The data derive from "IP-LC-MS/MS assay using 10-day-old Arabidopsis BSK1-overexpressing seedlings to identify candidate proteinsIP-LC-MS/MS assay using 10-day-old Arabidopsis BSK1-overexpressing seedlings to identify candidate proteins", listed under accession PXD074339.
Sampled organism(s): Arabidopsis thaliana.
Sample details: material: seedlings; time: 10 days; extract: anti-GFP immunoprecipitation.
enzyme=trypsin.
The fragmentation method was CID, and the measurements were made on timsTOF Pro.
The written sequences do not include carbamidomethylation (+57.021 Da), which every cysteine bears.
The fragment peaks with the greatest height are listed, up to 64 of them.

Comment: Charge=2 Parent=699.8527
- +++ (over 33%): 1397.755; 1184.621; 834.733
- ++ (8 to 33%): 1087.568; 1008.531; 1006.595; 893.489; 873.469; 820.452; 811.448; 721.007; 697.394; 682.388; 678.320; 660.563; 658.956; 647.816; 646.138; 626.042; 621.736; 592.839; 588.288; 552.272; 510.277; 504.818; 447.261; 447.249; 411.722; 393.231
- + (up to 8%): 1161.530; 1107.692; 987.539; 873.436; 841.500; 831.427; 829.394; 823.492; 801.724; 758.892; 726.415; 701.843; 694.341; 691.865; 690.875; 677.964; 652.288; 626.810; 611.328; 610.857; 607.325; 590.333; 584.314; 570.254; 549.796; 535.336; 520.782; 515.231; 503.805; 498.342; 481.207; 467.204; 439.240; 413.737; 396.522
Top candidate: VDPTLREPQALC 75%; alternatively another sequence or form 25%
Precursor neutral mass: 1397.691 Da
Ions assigned: y5 (588.288), b6 (682.388), b7 (811.448), y7 (873.436), y9 (1087.568), y10 (1184.621)